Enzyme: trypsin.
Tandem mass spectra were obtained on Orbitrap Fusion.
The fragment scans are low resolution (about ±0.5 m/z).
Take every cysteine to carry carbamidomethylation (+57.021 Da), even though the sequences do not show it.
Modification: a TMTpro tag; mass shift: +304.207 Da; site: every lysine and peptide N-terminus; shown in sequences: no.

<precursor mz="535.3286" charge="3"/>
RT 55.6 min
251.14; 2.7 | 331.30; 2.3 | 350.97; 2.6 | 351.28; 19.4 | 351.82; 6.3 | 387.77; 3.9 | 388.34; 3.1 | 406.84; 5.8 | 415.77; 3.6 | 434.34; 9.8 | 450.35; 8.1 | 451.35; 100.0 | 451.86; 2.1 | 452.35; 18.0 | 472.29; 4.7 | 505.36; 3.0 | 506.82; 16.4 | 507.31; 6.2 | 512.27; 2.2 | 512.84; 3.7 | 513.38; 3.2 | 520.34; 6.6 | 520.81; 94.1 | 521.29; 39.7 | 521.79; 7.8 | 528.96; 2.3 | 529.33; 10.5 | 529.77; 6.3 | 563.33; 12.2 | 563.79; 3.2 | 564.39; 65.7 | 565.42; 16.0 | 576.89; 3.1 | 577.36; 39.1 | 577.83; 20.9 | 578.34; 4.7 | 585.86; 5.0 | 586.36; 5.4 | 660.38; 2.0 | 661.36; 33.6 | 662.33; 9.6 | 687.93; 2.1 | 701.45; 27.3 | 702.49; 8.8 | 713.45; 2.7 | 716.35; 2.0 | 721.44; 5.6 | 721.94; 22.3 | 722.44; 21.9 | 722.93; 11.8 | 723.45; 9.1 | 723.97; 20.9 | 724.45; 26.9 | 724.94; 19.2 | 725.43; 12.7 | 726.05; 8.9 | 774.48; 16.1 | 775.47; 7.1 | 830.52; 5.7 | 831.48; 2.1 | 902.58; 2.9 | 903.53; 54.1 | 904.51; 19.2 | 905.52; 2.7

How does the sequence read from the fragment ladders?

Precursor: m/z 535.3286; charge: 3+; neutral mass: 1602.964 Da.

y ions in order from the C-terminus, measured from water plus a proton (19.018):
y1 451.35: +432.33 = K(+304.21)
y2 564.39: +113.04 = L/I
y3 701.45: +137.06 = H
y4 830.52: +129.07 = E
The last y ion falls 773.45 short of MH+, which corresponds to a gap, left open

In the b series, reading runs from the N-terminus and begins at a proton (1.007):
b ion 661.36: +660.35 = a gap, left open
b ion 774.48: +113.12 = L/I
b ion 903.53: +129.05 = E
Delta (MH+ - H2O - last b): 682.43 = a gap, left open

So far the sequence reads <gap 660.35>LEHLK, with masses in place of the unread parts. Read L as L or I.

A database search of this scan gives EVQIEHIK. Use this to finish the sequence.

Gap 660.35 -> [+304.2071]-EVQ (660.377)
Peptide mass: 1602.959 Da (calculated).

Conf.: confident, 99%
Ions assigned:
351.28	y3(2+)
387.77	b4(2+)
415.77	y4(2+)
434.34	b1 or y1-NH3
451.35	y1
472.29	y5(2+)
505.36	a2
520.81	b6(2+)
529.33	prec-H2O(3+)
564.39	y2
565.42	y2 M+1
577.36	b7(2+)
585.86	y7(2+)
661.36	b3
662.33	b3 M+1
701.45	y3
702.49	y3 M+1
774.48	b4
775.47	b4 M+1
830.52	y4
831.48	y4 M+1
903.53	b5
904.51	b5 M+1